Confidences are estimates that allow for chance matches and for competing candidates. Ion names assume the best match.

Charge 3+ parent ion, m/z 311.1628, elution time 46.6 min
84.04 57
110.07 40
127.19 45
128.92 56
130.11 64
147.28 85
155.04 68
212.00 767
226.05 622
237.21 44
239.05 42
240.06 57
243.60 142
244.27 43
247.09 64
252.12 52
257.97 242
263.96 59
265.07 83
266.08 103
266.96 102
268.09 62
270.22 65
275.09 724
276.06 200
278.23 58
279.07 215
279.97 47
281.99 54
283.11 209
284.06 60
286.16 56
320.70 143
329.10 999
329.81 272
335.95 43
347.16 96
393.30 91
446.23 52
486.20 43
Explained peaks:
mz,ion
147.28,y1
446.23,y4
257.97,b2
486.20,b4
243.60,b4^2+
329.10,b6^2+
240.06,b2-18
Top candidate: EQLDGLEK - 0.65; else NLEEAVEK - 0.05
More than one sequence is compatible with the scan.
Precursor neutral mass: 930.467 Da

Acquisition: This one is from Homo sapiens. Sample conditions: strain: 38HK (HPV38 E6/E7-transformed keratinocytes); material: nuclear protein extract; extract: tandem affinity purification (IgG then calmodulin). Proteins were proteolysed with trypsin. The measurements used LTQ Orbitrap Elite as the mass spectrometer and CID for fragmentation. MS2 resolution: low (0.5 m/z tolerance).